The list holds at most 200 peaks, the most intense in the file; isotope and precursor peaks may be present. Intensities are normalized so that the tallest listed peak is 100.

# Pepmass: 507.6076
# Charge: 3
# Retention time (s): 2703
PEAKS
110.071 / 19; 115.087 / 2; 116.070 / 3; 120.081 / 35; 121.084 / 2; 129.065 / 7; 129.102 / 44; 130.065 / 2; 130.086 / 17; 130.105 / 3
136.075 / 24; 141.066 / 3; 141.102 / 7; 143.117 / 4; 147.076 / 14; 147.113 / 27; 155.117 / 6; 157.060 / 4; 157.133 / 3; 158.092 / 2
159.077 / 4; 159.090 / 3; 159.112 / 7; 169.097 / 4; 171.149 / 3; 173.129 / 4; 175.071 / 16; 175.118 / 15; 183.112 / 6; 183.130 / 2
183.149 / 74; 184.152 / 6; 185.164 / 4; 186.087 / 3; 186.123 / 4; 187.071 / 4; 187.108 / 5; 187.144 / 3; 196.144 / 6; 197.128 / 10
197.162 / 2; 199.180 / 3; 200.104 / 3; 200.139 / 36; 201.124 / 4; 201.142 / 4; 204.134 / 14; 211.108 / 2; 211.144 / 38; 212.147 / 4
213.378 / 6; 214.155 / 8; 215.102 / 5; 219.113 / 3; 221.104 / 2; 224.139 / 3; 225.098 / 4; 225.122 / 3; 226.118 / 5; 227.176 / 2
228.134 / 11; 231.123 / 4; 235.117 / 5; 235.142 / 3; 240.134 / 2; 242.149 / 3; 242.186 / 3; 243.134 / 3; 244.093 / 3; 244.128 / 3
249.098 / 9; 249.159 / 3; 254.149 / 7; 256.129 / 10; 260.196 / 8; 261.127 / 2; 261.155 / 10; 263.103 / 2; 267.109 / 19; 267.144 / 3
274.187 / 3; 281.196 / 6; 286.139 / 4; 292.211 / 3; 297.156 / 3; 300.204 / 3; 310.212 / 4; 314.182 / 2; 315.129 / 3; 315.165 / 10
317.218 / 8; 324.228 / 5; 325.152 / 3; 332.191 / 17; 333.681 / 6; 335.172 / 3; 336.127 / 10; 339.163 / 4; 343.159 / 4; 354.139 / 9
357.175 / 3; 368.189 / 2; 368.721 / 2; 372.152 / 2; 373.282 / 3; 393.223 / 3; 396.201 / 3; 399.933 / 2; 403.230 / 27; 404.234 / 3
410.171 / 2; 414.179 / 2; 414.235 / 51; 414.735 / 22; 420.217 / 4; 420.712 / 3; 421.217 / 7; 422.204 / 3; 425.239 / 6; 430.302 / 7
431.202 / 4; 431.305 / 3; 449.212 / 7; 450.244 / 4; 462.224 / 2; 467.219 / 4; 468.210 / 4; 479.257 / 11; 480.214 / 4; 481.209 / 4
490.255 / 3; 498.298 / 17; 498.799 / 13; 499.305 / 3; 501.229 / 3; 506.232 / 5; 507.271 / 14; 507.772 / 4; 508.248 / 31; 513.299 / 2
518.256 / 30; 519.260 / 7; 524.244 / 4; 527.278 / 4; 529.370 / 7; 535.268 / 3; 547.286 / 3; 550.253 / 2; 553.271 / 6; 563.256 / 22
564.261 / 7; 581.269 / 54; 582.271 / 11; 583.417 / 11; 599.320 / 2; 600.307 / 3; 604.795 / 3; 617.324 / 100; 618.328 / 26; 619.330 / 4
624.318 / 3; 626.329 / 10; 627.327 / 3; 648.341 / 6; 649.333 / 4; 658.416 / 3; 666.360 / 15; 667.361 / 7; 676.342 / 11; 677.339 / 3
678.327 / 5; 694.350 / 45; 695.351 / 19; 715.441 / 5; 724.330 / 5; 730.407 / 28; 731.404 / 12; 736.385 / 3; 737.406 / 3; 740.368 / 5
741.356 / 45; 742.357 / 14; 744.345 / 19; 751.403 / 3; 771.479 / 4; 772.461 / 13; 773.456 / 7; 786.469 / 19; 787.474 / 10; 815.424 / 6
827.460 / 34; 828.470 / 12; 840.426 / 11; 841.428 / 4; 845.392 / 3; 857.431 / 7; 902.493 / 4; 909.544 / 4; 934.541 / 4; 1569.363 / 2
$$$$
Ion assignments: 147.11 [y1 +K] | 204.13 [y2 +G] | 332.19 [y3 +Q] | 403.23 [y4 +A] | 518.26 [y5 +D] | 617.32 [y6 +V] | 730.41 [y7 +I] | 827.46 [y8 +P] | 414.24 [y8^2] | 267.11 [b2 +EH] | 354.14 [b3 +S] | 467.22 [b4 +I] | 524.24 [b5 +G] | 581.27 [b6 +G] | 694.35 [b7 +I] | 396.20 [b8^2 +P] | 129.10 [y1-H2O] | 130.09 [y1-NH3] | 186.12 [y2-H2O] | 187.11 [y2-NH3] | 314.18 [y3-H2O] | 315.17 [y3-NH3] | 501.23 [y5-NH3] | 599.32 [y6-H2O] | 249.10 [b2-H2O] | 336.13 [b3-H2O] | 449.21 [b4-H2O] | 563.26 [b6-H2O] | 676.34 [b7-H2O] | 553.27 [a6] | 666.36 [a7] | 158.09 [int. QG-CO] | 159.08 [int. DA-CO] | 173.13 [int. SI-CO] | 183.11 [int. SI-H2O] | 183.15 [int. IP-CO] | 186.09 [int. QG] | 187.07 [int. DA] | 200.10 [int. AQ] | 201.12 [int. SI] | 211.14 [int. IP] | 215.10 [int. VD] | 225.10 [int. HS] | 228.13 [int. IGG] | 286.14 [int. VDA] | 310.21 [int. PIV] | 315.13 [int. DAQ] | 324.23 [int. IPI] | 372.15 [int. DAQG] | 425.24 [int. PIVD] | 110.07 [H immonium] | 130.11 [y1-H2O isotope] | 184.15 [int. IP-CO isotope] | 212.15 [int. IP isotope] | 404.23 [y4 isotope] | 414.74 [y8^2 isotope] | 519.26 [y5 isotope] | 564.26 [b6-H2O isotope] | 582.27 [b6 isotope] | 618.33 [y6 isotope] | 619.33 [y6 2nd isotope] | 667.36 [a7 isotope] | 677.34 [b7-H2O isotope] | 695.35 [b7 isotope] | 731.40 [y7 isotope] | 828.47 [y8 isotope]
Candidates, best first: {"EHSIGGIPIVDAQGK": 0.99}
Mods: none; Calculated monoisotopic mass: 1519.7995 Da; Share of listed intensity explained: 54%; Residues the ladder does not order: E1-H2

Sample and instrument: The sample analysed here came from Maribacter sp. MAR_2009_72. Recorded for this sample: strain: MAR_2009_72 (DSM 29384); material: cells; medium: HaHa_100V with 0.3 g/L casamino acids; treatment: galactose; dose: 2 g/L; time: harvest at OD600 0.25. The peptides result from digestion with trypsin. Spectra were recorded on Q Exactive HF using HCD fragmentation.